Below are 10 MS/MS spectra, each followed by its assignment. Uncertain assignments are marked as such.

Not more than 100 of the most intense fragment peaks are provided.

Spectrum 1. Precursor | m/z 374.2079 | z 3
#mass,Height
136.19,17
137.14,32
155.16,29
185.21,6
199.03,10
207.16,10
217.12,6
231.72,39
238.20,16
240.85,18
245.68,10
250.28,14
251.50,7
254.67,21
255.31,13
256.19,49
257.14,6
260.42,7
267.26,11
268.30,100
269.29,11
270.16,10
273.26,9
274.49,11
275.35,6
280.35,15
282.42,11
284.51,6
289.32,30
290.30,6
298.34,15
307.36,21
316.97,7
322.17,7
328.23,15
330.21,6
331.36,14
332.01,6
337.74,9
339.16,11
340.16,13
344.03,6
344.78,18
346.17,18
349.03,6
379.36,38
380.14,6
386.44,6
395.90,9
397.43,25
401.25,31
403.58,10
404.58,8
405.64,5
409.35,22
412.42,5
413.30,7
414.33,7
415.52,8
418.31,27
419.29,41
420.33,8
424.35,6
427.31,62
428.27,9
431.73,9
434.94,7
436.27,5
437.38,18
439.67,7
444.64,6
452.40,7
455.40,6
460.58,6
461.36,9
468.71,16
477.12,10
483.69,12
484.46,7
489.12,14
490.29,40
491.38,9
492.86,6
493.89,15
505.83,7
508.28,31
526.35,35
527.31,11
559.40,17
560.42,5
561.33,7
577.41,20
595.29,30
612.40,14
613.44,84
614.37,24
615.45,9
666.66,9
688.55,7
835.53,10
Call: K(+8.01)HYASEEIK(+8.01)
Conf.: confident
Bond coverage: 8 of 8
Protein: Spectrin beta chain, non-erythrocytic 1 (Sptbn1, Q62261)
Measured neutral mass: 1119.602 Da
Annotation:
136.19,Y immonium
137.14,y1-H2O
155.16,y1
250.28,y2-H2O
254.67,b4++ or y4-H2O++
256.19,b2-H2O
268.30,y2
298.34,b5++ or y5-H2O++
307.36,y5++
397.43,y3
409.35,a3
419.29,b3-H2O
424.35,y7++
427.31,b7++
437.38,b3
492.86,y8++
508.28,b4
526.35,y4
527.31,y4 13C
595.29,b5
613.44,y5
614.37,y5 13C

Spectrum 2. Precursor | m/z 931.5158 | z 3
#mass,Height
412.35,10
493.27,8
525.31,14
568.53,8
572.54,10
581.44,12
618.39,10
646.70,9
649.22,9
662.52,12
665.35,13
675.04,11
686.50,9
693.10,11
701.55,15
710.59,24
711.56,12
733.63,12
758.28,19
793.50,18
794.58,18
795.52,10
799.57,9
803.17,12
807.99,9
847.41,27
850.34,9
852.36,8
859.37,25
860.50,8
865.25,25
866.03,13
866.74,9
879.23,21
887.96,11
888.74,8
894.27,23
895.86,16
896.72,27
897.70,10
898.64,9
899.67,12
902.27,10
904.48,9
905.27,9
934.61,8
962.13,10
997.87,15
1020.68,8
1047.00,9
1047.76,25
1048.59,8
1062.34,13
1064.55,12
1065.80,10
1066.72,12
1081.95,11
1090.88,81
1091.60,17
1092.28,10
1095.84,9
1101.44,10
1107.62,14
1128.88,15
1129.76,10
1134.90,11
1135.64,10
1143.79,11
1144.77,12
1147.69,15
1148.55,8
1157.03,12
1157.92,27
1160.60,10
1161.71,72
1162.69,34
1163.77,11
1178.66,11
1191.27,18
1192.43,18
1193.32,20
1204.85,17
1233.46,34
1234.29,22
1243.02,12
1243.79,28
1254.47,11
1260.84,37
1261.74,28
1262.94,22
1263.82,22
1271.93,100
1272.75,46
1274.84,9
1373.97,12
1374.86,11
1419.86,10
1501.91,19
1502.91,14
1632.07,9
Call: LHGTAGGAQNLSALGALVNLSNAHLGSIK(+8.01)
Conf.: confident
Bond coverage: 18 of 28
Protein: Proline-, glutamic acid- and leucine-rich protein 1 (Pelp1, Q9DBD5)
Measured neutral mass: 2791.526 Da
Annotation:
412.35,y4
525.31,y5
646.70,b14++
662.52,y6
665.35,b8
675.04,b15++
710.59,b16++
733.63,y7
793.50,b9
934.61,y9
1020.68,b11
1047.76,y10
1048.59,y10 13C
1107.62,b12
1128.88,y23++
1134.90,b24++
1161.71,y11
1162.69,y11 13C
1178.66,b13
1191.27,b25++
1260.84,y12
1261.74,y12 13C
1271.93,y27++
1373.97,y13
1374.86,y13 13C
1419.86,b16
1501.91,y15
1502.91,y15 13C

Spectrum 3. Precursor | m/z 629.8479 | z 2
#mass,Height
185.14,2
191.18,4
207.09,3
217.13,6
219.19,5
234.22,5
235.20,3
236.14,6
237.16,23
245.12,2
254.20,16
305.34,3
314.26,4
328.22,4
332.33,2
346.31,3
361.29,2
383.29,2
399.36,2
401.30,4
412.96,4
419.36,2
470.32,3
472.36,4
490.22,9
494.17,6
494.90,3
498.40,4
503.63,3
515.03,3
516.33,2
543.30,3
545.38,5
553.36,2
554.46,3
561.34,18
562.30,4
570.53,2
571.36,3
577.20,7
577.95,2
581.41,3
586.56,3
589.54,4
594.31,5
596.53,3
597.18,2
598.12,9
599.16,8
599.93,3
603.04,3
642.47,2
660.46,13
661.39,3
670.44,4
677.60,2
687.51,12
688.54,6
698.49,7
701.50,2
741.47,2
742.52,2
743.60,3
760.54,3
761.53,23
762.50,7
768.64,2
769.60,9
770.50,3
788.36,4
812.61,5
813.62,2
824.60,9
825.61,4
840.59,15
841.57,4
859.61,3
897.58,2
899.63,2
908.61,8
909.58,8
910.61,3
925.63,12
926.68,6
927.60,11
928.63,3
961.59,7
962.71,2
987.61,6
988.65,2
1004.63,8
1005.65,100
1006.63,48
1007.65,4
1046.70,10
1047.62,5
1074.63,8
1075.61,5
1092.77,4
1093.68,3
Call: SR(+10.01)PFTVAASFR(+10.01)
Conf.: confident
Bond coverage: 9 of 10
Protein: LIM domain and actin-binding protein 1 (Lima1, Q9ERG0)
Measured neutral mass: 1257.681 Da
Annotation:
185.14,y1
236.14,b2-H2O
237.16,b2-NH3
254.20,b2
314.26,y2-H2O
332.33,y2
401.30,y3-H2O
419.36,y3
470.32,a4
472.36,y4-H2O
490.22,y4
498.40,b4
561.34,y5
562.30,y5 13C
581.41,b5-H2O
642.47,y6-H2O
660.46,y6
661.39,y6 13C
698.49,b6
743.60,y7-H2O
761.53,y7
762.50,y7 13C
769.60,b7
770.50,b7 13C
840.59,b8
841.57,b8 13C
908.61,y8
909.58,b9-H2O
927.60,b9
928.63,b9 13C
987.61,y9-H2O
1005.65,y9
1006.63,y9 13C
1046.70,a10
1074.63,b10
1075.61,b10 13C

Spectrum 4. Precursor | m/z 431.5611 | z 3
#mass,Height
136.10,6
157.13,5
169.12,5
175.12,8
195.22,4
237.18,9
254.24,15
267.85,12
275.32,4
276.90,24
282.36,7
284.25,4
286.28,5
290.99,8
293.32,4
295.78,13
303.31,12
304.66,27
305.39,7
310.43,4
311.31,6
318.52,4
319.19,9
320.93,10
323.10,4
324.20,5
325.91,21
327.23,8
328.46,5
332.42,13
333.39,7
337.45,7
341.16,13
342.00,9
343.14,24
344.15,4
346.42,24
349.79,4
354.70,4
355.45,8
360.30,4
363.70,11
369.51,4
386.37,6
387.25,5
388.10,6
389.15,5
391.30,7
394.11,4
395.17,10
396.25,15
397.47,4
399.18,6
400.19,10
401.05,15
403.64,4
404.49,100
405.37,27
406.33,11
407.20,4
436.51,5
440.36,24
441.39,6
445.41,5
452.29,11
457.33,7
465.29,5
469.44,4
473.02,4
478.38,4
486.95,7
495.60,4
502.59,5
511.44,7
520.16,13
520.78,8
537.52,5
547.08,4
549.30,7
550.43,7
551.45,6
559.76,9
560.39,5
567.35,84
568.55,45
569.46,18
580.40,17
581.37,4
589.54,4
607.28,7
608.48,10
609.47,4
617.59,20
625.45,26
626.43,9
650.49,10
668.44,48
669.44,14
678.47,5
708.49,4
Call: RPGEK(+57.02)TYTQR
Conf.: possible
Alternatives: RPGE(+57.02)KTYTQR (unlikely)
Too few site-determining ions to place the modification firmly.
Measured neutral mass: 1291.661 Da
Annotation under the best match:
136.10,Y immonium
175.12,y1
254.24,b2
303.31,y2
311.31,b3
363.70,b6++
404.49,y3
405.37,y3 13C
440.36,b4
441.39,b4 13C
567.35,y4
625.45,b5
626.43,b5 13C
668.44,y5
669.44,y5 13C

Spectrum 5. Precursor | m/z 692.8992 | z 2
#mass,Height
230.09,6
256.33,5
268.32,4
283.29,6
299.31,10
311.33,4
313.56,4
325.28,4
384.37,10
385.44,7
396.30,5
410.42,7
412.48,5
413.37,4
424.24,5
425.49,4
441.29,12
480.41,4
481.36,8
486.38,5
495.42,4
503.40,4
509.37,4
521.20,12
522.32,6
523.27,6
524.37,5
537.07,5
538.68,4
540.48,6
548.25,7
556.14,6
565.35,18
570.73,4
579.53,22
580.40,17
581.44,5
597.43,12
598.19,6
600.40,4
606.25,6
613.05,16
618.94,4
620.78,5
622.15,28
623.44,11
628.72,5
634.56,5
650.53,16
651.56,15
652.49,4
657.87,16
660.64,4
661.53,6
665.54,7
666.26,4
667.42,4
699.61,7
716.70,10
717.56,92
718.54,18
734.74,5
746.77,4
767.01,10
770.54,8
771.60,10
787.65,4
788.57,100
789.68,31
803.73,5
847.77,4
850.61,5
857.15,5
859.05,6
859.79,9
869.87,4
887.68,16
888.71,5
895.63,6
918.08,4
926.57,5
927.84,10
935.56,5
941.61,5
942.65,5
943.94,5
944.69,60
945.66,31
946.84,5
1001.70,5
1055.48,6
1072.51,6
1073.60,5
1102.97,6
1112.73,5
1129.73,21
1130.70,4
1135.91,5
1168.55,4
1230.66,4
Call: AALGQGVAPVHTQK(+8.01)
Conf.: confident
Bond coverage: 8 of 13
Protein: Treacle protein (Tcof1, O08784)
Measured neutral mass: 1383.784 Da
Annotation:
256.33,b3
283.29,y2
384.37,y3
424.24,b5-NH3
441.29,b5
480.41,b6-H2O
481.36,b6-NH3
503.40,y4-H2O
565.35,y11++
579.53,b7-H2O
597.43,b7
613.05,y12-H2O++
622.15,y12++
650.53,b8-H2O
699.61,y6-H2O
717.56,y6
718.54,y6 13C
770.54,y7-H2O
771.60,y7-NH3
788.57,y7
789.68,y7 13C
887.68,y8
888.71,y8 13C
944.69,y9
945.66,y9 13C
1001.70,b11
1112.73,y11-NH3
1129.73,y11
1130.70,y11 13C

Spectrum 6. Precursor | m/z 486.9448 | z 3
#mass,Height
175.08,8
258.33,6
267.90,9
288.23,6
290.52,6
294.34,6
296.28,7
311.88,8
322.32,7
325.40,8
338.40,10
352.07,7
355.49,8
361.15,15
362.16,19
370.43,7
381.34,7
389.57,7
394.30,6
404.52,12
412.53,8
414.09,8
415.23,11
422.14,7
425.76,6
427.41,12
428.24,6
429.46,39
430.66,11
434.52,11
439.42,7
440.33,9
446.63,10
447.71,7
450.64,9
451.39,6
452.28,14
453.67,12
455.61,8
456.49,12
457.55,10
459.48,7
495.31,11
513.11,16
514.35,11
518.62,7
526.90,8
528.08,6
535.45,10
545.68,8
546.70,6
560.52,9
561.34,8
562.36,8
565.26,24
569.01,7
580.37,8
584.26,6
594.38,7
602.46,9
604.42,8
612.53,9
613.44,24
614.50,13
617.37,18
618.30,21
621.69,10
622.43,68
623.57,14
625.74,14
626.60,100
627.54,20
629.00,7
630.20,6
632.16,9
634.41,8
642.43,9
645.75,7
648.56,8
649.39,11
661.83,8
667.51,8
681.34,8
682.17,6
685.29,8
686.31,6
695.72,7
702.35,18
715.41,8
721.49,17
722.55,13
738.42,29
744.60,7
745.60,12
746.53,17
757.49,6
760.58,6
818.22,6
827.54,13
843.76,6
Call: AK(+8.01)DEQSAVSMLK(+8.01)K(+8.01)
Conf.: confident
Bond coverage: 7 of 12
Protein: Spectrin beta chain, non-erythrocytic 1 (Sptbn1, Q62261)
Measured neutral mass: 1457.813 Da
Annotation:
311.88,y5++
440.33,y8++
452.28,b4
535.45,y4
569.01,y10++
580.37,b5
604.42,y5-H2O
622.43,y5
623.57,y5 13C
626.60,y11++
649.39,b6-H2O
721.49,y6
738.42,b7

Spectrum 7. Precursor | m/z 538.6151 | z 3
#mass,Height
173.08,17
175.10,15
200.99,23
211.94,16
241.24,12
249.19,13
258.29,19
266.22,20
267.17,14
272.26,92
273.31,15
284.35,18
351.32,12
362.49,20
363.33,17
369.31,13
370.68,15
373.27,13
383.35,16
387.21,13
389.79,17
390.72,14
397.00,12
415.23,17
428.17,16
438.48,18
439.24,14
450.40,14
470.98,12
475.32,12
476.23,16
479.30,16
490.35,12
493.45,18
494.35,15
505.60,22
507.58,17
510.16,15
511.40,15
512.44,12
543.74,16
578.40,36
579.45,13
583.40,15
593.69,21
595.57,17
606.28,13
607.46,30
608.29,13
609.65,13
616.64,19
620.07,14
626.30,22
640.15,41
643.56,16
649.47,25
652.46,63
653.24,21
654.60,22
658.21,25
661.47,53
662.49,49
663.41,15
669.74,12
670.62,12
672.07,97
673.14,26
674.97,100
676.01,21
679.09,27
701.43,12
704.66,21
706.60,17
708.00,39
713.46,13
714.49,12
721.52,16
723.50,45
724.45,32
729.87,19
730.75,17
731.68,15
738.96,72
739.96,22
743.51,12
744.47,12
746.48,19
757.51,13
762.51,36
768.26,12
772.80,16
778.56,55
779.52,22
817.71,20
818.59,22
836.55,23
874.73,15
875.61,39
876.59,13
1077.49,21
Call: HQALQAEIAGH(+57.02)EPR
Conf.: likely
Alternatives: HQALQAEIAGHE(+57.02)PR (unlikely)
Too few site-determining ions to place the modification firmly.
Measured neutral mass: 1612.823 Da
Annotation under the best match:
249.19,b2-NH3
266.22,b2
272.26,y2
389.79,b7++
450.40,b4
578.40,b5
579.45,b5 13C
607.46,b11++
649.47,b6
652.46,y5
672.07,b12++
674.97,y12++
723.50,y6
738.96,y13++
778.56,b7
779.52,b7 13C
836.55,y7

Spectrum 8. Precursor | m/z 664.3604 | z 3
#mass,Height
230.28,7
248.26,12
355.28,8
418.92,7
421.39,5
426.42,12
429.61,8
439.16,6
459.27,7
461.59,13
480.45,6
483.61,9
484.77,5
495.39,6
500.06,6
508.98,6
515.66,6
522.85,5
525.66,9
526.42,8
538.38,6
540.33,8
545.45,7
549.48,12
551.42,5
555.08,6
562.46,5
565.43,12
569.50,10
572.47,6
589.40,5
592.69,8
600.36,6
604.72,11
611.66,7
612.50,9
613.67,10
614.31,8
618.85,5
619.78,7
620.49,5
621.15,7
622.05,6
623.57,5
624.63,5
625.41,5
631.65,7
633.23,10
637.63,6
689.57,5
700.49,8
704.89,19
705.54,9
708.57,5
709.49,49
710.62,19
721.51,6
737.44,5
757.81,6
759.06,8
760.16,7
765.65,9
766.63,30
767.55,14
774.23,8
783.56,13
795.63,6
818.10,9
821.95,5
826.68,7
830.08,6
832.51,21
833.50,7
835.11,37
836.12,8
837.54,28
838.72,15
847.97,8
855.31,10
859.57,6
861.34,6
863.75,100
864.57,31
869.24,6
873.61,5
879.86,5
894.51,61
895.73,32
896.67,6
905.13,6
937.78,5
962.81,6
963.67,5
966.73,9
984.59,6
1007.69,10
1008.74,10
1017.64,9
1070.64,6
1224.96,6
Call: EK(+8.01)GPYYTHLGAGPSVAAVR(+10.01)
Conf.: confident
Bond coverage: 12 of 18
Protein: Methylcytosine dioxygenase TET1 (Tet1, Q3URK3)
Measured neutral mass: 1990.059 Da
Annotation:
248.26,b2-H2O
355.28,y3
426.42,y4
549.48,b9++
565.43,b5-H2O
612.50,y6
613.67,b11++
623.57,y13++
704.89,y14++
709.49,y7
710.62,y7 13C
766.63,y8
767.55,y8 13C
783.56,b15++
835.11,y16++
837.54,y9
838.72,y9 13C
863.75,y17++
894.51,y10
984.59,b8
1007.69,y11

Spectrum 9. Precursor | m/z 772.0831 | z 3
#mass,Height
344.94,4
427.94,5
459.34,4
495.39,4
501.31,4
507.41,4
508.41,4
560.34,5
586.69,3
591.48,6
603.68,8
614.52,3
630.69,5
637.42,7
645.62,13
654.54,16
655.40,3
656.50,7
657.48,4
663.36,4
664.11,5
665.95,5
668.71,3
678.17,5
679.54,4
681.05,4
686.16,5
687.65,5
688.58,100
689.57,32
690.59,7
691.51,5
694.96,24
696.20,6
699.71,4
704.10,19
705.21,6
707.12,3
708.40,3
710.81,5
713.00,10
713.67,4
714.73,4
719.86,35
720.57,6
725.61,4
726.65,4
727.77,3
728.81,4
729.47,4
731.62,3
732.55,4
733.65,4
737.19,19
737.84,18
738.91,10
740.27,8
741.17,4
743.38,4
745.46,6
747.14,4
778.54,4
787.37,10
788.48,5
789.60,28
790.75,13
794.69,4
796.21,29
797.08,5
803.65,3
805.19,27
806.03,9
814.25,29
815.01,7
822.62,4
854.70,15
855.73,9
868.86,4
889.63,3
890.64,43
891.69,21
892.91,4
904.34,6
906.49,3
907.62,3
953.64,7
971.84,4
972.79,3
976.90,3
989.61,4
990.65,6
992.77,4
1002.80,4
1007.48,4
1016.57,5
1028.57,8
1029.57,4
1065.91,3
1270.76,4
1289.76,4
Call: EATAQK(+8.01)PTASSGSTVTTPPPLVR(+10.01)
Conf.: confident
Bond coverage: 9 of 22
Protein: Transcriptional repressor p66 alpha (Gatad2a, Q8CHY6)
Measured neutral mass: 2313.227 Da
Annotation:
501.31,b5
591.48,y5
637.42,b6
654.54,b14-H2O++
688.58,y6
689.57,y6 13C
704.10,b15-H2O++
713.00,b15++
740.27,y15++
789.60,y7
790.75,y7 13C
805.19,b17-H2O++
814.25,b17++
890.64,y8
891.69,y8 13C
906.49,b9
989.61,y9

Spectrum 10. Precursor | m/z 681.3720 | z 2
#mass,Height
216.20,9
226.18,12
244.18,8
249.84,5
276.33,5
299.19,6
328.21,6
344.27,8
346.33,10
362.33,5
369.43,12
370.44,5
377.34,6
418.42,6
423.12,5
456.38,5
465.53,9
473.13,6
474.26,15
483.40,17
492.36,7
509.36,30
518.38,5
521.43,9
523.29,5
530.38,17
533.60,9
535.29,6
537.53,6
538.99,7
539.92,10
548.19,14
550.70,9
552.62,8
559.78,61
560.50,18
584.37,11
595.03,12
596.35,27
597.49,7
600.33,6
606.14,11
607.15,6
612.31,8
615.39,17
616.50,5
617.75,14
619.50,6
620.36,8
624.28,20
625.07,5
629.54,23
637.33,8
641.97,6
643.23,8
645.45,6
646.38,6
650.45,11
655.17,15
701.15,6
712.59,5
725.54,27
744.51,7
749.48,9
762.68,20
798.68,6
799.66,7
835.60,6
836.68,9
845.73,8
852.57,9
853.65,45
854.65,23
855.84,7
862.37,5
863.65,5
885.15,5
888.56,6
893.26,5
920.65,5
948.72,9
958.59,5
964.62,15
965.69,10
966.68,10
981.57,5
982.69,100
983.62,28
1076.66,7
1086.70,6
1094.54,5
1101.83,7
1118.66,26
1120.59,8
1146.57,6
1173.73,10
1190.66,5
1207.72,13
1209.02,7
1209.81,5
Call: NEK(+8.01)EQELNTLK(+8.01)
Conf.: confident
Bond coverage: 9 of 10
Protein: DNA topoisomerase 2-alpha (Top2a, Q01320)
Measured neutral mass: 1360.729 Da
Annotation:
216.20,a2
226.18,b2-H2O
244.18,b2
362.33,b3-H2O
369.43,y3
483.40,y4
492.36,b4-NH3
509.36,b4
559.78,y9++
596.35,y5
597.49,y5 13C
619.50,b5-H2O
620.36,b5-NH3
637.33,b5
725.54,y6
749.48,b6-NH3
835.60,y7-H2O
853.65,y7
854.65,y7 13C
964.62,y8-H2O
965.69,y8-H2O 13C
982.69,y8
983.62,y8 13C
1076.66,b9-H2O
1094.54,b9
1118.66,y9
1190.66,b10-NH3
1207.72,b10

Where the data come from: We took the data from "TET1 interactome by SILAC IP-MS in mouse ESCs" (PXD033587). The sample was sourced from Mus musculus. Digestion of the proteins employed trypsin. Instrument used: LTQ Orbitrap Velos. Fragmentation used: CID. Fragment tolerance: 0.5 m/z.